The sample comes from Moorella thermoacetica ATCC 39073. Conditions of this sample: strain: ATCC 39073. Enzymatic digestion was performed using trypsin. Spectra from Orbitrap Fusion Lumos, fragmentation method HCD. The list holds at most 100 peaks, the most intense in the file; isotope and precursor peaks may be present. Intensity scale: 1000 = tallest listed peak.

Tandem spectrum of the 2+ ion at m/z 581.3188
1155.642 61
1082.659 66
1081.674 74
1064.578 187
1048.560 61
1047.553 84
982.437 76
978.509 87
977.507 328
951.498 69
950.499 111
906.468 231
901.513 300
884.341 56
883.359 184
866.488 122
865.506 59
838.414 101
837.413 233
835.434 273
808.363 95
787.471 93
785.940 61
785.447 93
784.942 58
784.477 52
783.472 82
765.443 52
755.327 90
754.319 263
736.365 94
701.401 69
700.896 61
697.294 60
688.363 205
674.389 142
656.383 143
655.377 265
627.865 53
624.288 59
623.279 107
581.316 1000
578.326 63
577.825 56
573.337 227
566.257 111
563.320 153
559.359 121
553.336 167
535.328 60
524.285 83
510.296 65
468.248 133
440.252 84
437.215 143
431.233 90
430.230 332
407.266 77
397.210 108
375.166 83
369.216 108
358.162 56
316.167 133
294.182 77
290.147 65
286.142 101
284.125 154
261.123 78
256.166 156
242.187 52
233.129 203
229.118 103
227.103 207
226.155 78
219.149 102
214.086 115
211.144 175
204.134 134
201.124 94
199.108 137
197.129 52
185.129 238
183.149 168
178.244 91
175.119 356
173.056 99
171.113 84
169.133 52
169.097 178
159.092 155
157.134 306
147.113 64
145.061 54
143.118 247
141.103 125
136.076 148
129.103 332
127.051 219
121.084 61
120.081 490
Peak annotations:
175.119 → y_1
290.147 → y_2
573.337 → y_5
688.363 → y_6
835.434 → y_7
906.468 → y_8
977.507 → y_9
185.129 → b_2
256.166 → b_3
157.134 → a_2
581.316 → p(2+)
286.142 → int. N[+0.9840]GI
120.081 → immonium F
121.084 → immonium F+i
978.509 → y_9+i
Candidates, best first:
  ALAAFN[+0.9840]GILDR, very high, 99%
Modifications: deamidation on N6; Precursor error: +3.5 ppm; Matched intensity: 30%; Bonds covered: 7 of 10; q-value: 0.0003; Observed mass: 1160.623 Da; Residues whose order the peaks leave open: A1-L2, G7-L9